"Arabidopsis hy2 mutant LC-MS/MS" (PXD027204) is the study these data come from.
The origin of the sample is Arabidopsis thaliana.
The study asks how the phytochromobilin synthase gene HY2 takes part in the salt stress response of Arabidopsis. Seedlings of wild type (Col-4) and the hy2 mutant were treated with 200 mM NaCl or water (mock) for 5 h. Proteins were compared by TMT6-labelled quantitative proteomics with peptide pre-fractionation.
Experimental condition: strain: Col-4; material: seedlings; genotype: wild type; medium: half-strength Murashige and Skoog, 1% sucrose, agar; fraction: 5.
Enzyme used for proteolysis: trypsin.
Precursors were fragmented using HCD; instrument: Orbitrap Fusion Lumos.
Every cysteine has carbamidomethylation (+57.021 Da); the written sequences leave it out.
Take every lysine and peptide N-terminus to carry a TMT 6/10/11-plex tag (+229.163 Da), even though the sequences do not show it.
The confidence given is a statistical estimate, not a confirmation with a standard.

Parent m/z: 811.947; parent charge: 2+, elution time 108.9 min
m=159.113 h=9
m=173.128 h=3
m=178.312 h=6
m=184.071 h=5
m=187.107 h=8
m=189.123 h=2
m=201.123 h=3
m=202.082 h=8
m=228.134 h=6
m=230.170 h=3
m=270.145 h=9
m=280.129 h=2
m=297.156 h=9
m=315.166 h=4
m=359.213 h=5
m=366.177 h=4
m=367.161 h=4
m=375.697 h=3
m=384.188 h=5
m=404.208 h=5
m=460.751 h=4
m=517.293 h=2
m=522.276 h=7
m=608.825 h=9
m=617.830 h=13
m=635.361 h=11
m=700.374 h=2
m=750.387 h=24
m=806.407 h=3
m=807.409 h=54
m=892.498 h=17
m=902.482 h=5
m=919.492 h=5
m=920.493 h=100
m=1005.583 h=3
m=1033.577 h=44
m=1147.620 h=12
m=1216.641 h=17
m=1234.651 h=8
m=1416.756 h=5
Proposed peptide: EYIDGLLNSISVA (prob. 99%)
Modified residues: only the fixed ones
Calculated mass: 1621.8766 Da
Intensity explained: 83%
Bonds covered: 10 of 12
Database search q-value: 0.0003
Neutral mass: 1621.879 Da
What each peak is: {"b6": 920.49, "b5": 807.41, "b7": 1033.58, "b4": 750.39, "a6": 892.50, "b9-H2O": 1216.64, "b8": 1147.62, "b3": 635.36, "int. SV-CO": 159.11, "int. LNS-H2O": 297.16, "int. NS": 202.08, "int. SV": 187.11, "b9": 1234.65, "b2": 522.28, "int. LN": 228.13, "int. NS-H2O": 184.07, "b1": 359.21, "b6-H2O": 902.48, "b11-H2O": 1416.76, "int. LNS": 315.17, "tag ion": 230.17, "int. SI-CO": 173.13, "int. SI": 201.12, "a7": 1005.58, "y2": 189.12}